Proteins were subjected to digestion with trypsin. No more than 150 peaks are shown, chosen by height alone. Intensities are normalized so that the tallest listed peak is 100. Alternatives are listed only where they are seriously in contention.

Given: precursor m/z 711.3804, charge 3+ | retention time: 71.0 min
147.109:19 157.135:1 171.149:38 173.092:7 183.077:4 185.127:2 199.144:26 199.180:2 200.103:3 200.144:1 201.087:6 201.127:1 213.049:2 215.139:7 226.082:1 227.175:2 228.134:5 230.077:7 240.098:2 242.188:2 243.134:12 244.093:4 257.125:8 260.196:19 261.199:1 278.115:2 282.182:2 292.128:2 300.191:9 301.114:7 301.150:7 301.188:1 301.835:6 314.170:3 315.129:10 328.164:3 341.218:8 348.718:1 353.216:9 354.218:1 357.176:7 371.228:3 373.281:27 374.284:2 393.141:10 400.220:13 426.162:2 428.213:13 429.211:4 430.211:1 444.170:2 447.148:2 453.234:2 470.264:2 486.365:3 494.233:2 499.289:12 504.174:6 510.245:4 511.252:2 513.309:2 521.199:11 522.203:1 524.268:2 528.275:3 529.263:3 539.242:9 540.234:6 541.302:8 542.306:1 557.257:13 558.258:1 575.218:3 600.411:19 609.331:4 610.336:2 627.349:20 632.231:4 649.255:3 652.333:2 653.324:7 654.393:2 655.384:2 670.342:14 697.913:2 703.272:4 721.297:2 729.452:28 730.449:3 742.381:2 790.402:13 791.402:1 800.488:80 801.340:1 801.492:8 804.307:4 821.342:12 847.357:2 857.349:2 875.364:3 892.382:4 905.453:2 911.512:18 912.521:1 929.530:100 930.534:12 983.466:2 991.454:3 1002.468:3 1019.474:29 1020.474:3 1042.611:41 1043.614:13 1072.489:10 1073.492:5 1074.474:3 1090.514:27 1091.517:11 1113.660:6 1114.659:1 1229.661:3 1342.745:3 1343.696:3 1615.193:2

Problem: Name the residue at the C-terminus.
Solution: Lysine, written K.

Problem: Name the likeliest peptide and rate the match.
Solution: VVTAQQYNDALEAENILIK
How sure: 0.99

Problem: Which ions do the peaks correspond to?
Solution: 157.135 AL-CO internal; 171.149 a(2); 173.092 TA internal; 183.077 EA-H2O internal; 185.127 AL internal; 199.144 b(2); 199.180 IL-CO internal; 200.103 AQ internal; 201.087 EA internal; 215.139 LE-CO internal; 226.082 EN-H2O internal; 227.175 IL internal; 228.134 NI internal; 230.077 ND internal; 242.188 y(2)-H2O; 243.134 LE internal; 244.093 EN internal; 257.125 QQ internal; 260.196 y(2); 261.199 y(2) isotope; 278.115 YN internal; 282.182 b(3)-H2O; 292.128 QY internal; 300.191 b(3); 301.114 NDA internal; 301.150 TAQ internal; 314.170 ALE internal; 315.129 AEN internal; 328.164 AQQ internal; 341.218 NIL internal; 353.216 b(4)-H2O; 354.218 b(4)-H2O isotope; 357.176 ENI internal; 371.228 b(4); 373.281 y(3); 374.284 y(3) isotope; 393.141 YND internal; 400.220 VTAQ internal; 428.213 AENI internal; 429.211 TAQQ internal; 430.211 TAQQ internal isotope; 444.170 EAEN internal; 470.264 ENIL internal; 486.365 y(4); 499.289 b(5); 521.199 QYND internal; 522.203 QYND internal isotope; 600.411 y(5); 609.331 b(6)-H2O; 610.336 b(6)-H2O isotope; 627.349 b(6); 729.452 y(6); 730.449 y(6) isotope; 790.402 b(7); 791.402 b(7) isotope; 800.488 y(7); 801.492 y(7) isotope; 911.512 y(8)-H2O; 912.521 y(8)-H2O isotope; 929.530 y(8); 930.534 y(8) isotope; 1002.468 b(9)-NH3; 1019.474 b(9); 1020.474 b(9) isotope; 1042.611 y(9); 1043.614 y(9) isotope; 1072.489 b(10)-H2O; 1073.492 b(10)-H2O isotope; 1090.514 b(10); 1091.517 b(10) isotope; 1113.660 y(10); 1114.659 y(10) isotope; 1342.745 y(12)

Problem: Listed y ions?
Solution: y2, y3, y4, y5, y6, y7, y8, y9, y10 and y12.